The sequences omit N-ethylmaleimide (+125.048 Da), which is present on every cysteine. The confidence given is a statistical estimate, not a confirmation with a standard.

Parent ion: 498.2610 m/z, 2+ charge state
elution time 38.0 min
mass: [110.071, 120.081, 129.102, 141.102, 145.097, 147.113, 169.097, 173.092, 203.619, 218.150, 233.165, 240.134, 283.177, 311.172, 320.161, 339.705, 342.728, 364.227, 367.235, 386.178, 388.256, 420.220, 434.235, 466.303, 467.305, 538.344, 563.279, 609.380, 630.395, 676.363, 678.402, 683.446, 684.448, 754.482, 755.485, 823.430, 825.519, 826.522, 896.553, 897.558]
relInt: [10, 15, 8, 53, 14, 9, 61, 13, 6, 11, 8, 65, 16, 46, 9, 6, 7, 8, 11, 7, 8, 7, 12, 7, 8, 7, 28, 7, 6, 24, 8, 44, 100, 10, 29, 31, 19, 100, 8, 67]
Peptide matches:
1. TAFLETSAR (confidence 99%)
Modifications: none
Chemical formula: C43H70N12O15
Intensity explained: 16%
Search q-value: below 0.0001
Stretches of unproven order: T1-A2, T6-R9
Interpreted peaks:
120.08,immonium F
145.10,a2+
173.09,b2+
320.16,b3+
434.24,y4+
563.28,y5+
676.36,y6+
823.43,y7+

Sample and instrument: The study's record names Yarrowia lipolytica and Rhodotorula toruloides. Recorded for this sample: strain: IFO0880; material: cells; method: label-free data-dependent acquisition, Orbitrap Fusion Lumos. Digestion of the proteins employed trypsin. Fragmentation = HCD.